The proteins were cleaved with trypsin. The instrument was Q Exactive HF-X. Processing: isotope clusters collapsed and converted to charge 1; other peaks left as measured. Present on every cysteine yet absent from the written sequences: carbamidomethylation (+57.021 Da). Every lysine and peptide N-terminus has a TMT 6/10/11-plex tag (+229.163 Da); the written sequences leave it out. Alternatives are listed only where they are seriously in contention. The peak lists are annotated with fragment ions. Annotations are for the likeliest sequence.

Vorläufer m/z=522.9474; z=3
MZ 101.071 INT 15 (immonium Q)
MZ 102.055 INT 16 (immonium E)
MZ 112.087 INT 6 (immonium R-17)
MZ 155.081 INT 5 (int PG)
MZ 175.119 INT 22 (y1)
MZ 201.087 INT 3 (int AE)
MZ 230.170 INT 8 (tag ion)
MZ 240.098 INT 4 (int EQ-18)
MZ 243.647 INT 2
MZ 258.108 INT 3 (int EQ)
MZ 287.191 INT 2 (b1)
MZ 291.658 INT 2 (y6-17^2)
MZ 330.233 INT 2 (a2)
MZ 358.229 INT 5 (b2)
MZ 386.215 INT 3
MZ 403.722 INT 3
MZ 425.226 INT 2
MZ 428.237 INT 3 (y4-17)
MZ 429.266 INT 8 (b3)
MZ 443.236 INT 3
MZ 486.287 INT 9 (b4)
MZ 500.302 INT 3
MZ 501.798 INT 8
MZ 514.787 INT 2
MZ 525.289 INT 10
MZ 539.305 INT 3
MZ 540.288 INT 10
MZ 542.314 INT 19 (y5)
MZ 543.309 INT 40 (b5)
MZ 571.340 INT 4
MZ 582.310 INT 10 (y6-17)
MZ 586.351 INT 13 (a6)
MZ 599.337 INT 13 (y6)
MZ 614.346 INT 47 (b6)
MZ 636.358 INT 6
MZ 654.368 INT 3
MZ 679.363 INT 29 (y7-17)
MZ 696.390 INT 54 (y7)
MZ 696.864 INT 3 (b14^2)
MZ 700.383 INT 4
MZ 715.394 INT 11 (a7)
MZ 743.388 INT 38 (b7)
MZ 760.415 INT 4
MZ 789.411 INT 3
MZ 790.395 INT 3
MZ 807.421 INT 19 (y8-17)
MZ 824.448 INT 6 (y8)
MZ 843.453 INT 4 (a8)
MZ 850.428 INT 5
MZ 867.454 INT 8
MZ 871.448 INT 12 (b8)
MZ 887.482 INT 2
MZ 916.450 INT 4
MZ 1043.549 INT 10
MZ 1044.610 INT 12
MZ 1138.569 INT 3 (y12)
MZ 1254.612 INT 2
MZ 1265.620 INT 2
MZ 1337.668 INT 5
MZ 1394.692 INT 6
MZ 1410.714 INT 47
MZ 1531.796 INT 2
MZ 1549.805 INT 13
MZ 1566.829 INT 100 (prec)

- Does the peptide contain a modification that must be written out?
  Modifications to report: none.

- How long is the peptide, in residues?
  Number of residues: 15.

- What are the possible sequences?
    GAAGGAEQPGPGGRR, probability 0.99

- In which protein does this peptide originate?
  Ethanolamine-phosphate cytidylyltransferase (PCYT2, Q99447), residues 7 to 21.

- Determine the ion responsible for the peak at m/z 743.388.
  That peak, m/z 743.388, is b7: the first 7 residues (GAAGGAE), charge 1+.